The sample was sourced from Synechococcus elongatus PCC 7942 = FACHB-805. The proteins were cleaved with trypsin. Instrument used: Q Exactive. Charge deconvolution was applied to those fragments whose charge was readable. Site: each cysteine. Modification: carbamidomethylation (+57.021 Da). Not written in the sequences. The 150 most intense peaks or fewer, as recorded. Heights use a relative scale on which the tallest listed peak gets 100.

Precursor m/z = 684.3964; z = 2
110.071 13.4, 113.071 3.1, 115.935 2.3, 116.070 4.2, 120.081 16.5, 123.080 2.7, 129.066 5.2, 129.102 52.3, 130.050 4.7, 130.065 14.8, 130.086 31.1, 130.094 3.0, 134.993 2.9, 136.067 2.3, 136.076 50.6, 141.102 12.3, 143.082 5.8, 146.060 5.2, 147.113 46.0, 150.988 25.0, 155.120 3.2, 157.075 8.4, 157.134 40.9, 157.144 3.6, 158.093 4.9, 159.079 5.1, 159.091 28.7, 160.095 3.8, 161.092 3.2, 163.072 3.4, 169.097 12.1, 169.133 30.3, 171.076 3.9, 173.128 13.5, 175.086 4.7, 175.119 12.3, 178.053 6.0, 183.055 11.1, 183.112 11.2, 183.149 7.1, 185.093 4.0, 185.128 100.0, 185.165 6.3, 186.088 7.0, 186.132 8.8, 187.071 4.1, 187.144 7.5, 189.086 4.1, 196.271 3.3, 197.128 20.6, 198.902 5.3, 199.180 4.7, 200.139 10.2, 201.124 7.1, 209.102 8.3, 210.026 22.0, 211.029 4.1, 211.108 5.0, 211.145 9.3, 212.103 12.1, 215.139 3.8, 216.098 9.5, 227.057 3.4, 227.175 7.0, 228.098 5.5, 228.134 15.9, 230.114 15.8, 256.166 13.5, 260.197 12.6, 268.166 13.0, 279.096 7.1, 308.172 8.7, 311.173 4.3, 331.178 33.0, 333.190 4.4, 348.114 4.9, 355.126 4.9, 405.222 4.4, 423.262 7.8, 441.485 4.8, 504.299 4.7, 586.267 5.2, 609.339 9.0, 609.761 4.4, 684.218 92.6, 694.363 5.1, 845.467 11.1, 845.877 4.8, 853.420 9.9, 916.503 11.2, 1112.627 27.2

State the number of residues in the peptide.
12 residues.

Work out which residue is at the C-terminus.
Residue: lysine (K).

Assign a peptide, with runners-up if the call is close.
LAAPVAHVWYLK
Certainty: 0.99

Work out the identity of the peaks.
110.071,imm H
129.102,y1-H2O
130.086,y1-NH3
136.076,imm Y
147.113,y1
157.134,a2
159.091,imm W
160.095,imm W 13C
185.128,b2
186.132,b2 13C
256.166,b3
260.197,y2
268.166,internal APV
308.172,internal VAH
405.222,internal PVAH
423.262,y3
609.339,y4
845.467,y6
916.503,y7
1112.627,y9

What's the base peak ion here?
Ion: b2. m/z: 185.128. Corresponds to the first 2 residues (LA), charge 1+.

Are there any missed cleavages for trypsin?
None were missed.

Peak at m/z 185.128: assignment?
m/z 185.128, ion b2, the first 2 residues (LA), charge 1+.